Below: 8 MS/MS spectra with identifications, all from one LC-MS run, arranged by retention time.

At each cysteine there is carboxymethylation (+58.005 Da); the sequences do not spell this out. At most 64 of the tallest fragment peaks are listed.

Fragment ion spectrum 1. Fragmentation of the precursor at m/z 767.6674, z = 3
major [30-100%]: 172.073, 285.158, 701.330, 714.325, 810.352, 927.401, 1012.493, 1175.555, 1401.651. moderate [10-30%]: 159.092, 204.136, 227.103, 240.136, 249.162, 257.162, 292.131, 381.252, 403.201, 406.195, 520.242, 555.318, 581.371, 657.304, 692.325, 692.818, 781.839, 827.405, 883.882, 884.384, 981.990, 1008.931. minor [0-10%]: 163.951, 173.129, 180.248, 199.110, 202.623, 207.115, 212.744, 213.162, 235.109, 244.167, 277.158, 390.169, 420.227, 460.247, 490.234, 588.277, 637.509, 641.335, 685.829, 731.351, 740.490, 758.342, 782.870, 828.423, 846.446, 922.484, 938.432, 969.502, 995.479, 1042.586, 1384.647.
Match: GNLYSFGCPEYGQLGHNSDGK (confident, 99%)
Protein: Protein RCC2 (Rcc2, Q8BK67) | Residues: 271-291 | Species: Mus musculus | Stretches of unproven order: G1-N2, P9-E10, G12-Q13, S18-D19, G20-K21
Explained peaks: 204.136 -> y2+; 406.195 -> y4+; 520.242 -> y5+; 657.304 -> y6+; 714.325 -> y7+; 827.405 -> y8+; 1012.493 -> y10+; 1175.555 -> y11+; 588.277 -> y11++; 1401.651 -> y13+; 701.330 -> y13++; 781.839 -> y14++; 810.352 -> y15++; 883.882 -> y16++; 927.401 -> y17++; 1008.931 -> y18++; 172.073 -> b2+; 285.158 -> b3+; 938.432 -> y9-NH3+; 692.325 -> y13-H2O++; 692.818 -> y13-NH3++; 257.162 -> a3+; 199.110 -> int(PE-CO); 207.115 -> int(SF-CO); 227.103 -> int(PE); 235.109 -> int(SF); 249.162 -> int(LY-CO); 277.158 -> int(LY); 292.131 -> int(SFG); 390.169 -> int(PEY); 884.384 -> y16++ isotope

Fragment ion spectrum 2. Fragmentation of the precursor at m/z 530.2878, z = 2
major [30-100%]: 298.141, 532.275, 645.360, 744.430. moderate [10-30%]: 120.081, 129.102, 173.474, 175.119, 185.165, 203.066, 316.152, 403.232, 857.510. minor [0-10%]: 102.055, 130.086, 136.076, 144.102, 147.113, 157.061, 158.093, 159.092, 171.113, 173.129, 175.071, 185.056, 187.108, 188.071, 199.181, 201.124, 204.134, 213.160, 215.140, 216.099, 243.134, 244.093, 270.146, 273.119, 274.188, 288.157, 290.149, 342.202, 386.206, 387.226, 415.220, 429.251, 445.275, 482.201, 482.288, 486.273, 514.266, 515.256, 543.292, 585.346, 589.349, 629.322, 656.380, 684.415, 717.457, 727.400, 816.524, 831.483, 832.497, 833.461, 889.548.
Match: DSIVLELDR (confident, 99%)
Protein: Coatomer subunit epsilon (Cope, O89079) | Residues: 98-106 | Species: Mus musculus | Stretches of unproven order: D1-S2
Explained peaks: 175.119 -> y1+; 290.149 -> y2+; 403.232 -> y3+; 532.275 -> y4+; 645.360 -> y5+; 744.430 -> y6+; 857.510 -> y7+; 203.066 -> b2+; 316.152 -> b3+; 415.220 -> b4+; 158.093 -> y1-NH3+; 273.119 -> y2-NH3+; 386.206 -> y3-NH3+; 514.266 -> y4-H2O+; 515.256 -> y4-NH3+; 727.400 -> y6-NH3+; 185.056 -> b2-H2O+; 298.141 -> b3-H2O+; 175.071 -> a2+; 288.157 -> a3+; 387.226 -> a4+; 173.129 -> int(SI-CO); 185.165 -> int(IV-CO); 201.124 -> int(SI); 213.160 -> int(IV); 215.140 -> int(LE-CO); 243.134 -> int(LE); 342.202 -> int(VLE); 102.055 -> immonium E

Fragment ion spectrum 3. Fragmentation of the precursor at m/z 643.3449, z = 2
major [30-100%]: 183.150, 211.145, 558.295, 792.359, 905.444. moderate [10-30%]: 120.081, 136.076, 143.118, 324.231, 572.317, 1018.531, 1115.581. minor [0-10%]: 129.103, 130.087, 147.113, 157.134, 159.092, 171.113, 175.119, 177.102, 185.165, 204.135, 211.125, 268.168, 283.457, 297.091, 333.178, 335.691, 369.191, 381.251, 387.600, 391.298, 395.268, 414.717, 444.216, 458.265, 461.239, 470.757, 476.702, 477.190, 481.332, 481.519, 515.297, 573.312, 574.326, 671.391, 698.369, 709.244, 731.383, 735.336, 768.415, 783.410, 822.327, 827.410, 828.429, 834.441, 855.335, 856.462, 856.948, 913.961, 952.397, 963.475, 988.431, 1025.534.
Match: AVPLLGCIQEGK (confident, 99%)
Protein: Sp110 nuclear body protein (Sp110, Q8BVK9) | Residues: 180-191 | Species: Mus musculus | Stretches of unproven order: A1-V2
Explained peaks: 147.113 -> y1+; 204.135 -> y2+; 333.178 -> y3+; 461.239 -> y4+; 574.326 -> y5+; 735.336 -> y6+; 792.359 -> y7+; 905.444 -> y8+; 1018.531 -> y9+; 1115.581 -> y10+; 558.295 -> y10++; 171.113 -> b2+; 268.168 -> b3+; 381.251 -> b4+; 129.103 -> y1-H2O+; 130.087 -> y1-NH3+; 444.216 -> y4-NH3+; 143.118 -> a2+; 183.150 -> int(PL-CO); 211.145 -> int(PL); 324.231 -> int(PLL)

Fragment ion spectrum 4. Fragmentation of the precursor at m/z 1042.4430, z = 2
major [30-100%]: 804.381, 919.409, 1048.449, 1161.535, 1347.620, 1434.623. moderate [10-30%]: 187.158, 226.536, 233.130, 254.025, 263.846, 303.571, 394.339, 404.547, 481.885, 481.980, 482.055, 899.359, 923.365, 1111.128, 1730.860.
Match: ICDPYSWLEDPDSEQTK (probable, 90%)
Protein: Prolyl endopeptidase (Prep, Q9QUR6) | Residues: 24-40 | Species: Mus musculus | Stretches of unproven order: I1-S6, P11-K17
Explained peaks: 804.381 -> y7+; 919.409 -> y8+; 1048.449 -> y9+; 1161.535 -> y10+; 1347.620 -> y11+; 923.365 -> b7+

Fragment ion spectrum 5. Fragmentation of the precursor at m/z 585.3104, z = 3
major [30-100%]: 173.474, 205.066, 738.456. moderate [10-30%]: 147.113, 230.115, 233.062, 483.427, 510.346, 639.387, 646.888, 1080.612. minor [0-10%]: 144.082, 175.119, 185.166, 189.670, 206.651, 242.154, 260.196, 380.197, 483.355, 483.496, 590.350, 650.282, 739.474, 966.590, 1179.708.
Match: ACTQLVDNLVEHILK (confident, 99%)
Protein: Nipped-B-like protein (Nipbl, Q6KCD5) | Residues: 1964-1978 | Species: Mus musculus | Stretches of unproven order: A1-C2, T3-Q4, D7-L9, H12-I13
Explained peaks: 147.113 -> y1+; 260.196 -> y2+; 510.346 -> y4+; 639.387 -> y5+; 738.456 -> y6+; 1080.612 -> y9+; 590.350 -> y10++; 646.888 -> y11++; 233.062 -> b2+; 205.066 -> a2+; 230.115 -> int(TQ); 242.154 -> int(QL); 380.197 -> int(EHI)

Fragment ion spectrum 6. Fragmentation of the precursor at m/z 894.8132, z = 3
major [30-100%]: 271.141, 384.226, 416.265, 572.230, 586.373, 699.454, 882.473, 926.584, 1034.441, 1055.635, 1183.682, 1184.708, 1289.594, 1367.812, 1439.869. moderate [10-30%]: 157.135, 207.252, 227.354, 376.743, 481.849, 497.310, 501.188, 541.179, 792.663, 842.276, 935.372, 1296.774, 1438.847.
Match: AAQLIGTCSQNVAAIQEQVLGLGALR (probable, 90%)
Protein: Hsp70-binding protein 1 (Hspbp1, Q99P31) | Residues: 163-188 | Species: Mus musculus | Stretches of unproven order: A1-Q3, G6-V12, Q18-V19, G21-L22, G23-R26
Explained peaks: 416.265 -> y4+; 586.373 -> y6+; 699.454 -> y7+; 926.584 -> y9+; 1055.635 -> y10+; 1183.682 -> y11+; 1296.774 -> y12+; 1367.812 -> y13+; 1438.847 -> y14+; 271.141 -> b3+; 384.226 -> b4+; 497.310 -> b5+

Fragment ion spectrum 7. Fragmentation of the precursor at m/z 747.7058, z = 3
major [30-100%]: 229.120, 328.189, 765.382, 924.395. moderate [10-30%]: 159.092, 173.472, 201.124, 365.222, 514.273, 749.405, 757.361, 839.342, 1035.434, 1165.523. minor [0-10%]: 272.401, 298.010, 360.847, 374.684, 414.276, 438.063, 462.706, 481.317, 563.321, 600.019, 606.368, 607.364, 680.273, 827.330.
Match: DLVWPTPPAVLQPFQDTCR (probable, 90%)
Protein: Unconventional myosin-Ig (Myo1g, Q5SUA5) | Residues: 777-795 | Species: Mus musculus | Stretches of unproven order: D1-L2, P5-T6, P7-V10, L11-Q12, Q15-R19
Explained peaks: 680.273 -> y5+; 827.330 -> y6+; 924.395 -> y7+; 462.706 -> y7++; 1165.523 -> y9+; 765.382 -> y13++; 229.120 -> b2+; 328.189 -> b3+; 514.273 -> b4+; 1035.434 -> y8-NH3+; 201.124 -> a2+; 365.222 -> int(PPAV); 563.321 -> int(PTPPAV); 606.368 -> int(PPAVLQ); 159.092 -> immonium W

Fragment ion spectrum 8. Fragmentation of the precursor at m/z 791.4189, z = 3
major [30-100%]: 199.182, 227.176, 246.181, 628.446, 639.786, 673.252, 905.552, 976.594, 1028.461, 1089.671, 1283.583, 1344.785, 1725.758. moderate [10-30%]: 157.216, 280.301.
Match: LLEPICDADPSALANYVVALVK (probable, 90%)
Protein: RNA-binding protein 27 (Rbm27, Q5SFM8) | Residues: 16-37 | Species: Mus musculus | Stretches of unproven order: E3-D9, P10-A12, N15-Y16, V17-L20, V21-K22
Explained peaks: 246.181 -> y2+; 628.446 -> y6+; 905.552 -> y8+; 976.594 -> y9+; 1089.671 -> y10+; 1344.785 -> y13+; 227.176 -> b2+; 1028.461 -> b9+; 1283.583 -> b12+; 199.182 -> a2+; 673.252 -> int(PICDAD)

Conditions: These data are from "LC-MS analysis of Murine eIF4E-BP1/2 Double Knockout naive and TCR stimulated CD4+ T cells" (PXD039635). The sample comes from Mus musculus. Sorted naive CD4+ T cells lysed in RIPA, run into a stacking gel band, reduced, alkylated, trypsin digested; nanoLC (C18, 3 h gradient) on Orbitrap Fusion, HCD. The protease here was trypsin. Which instrument? Orbitrap Fusion.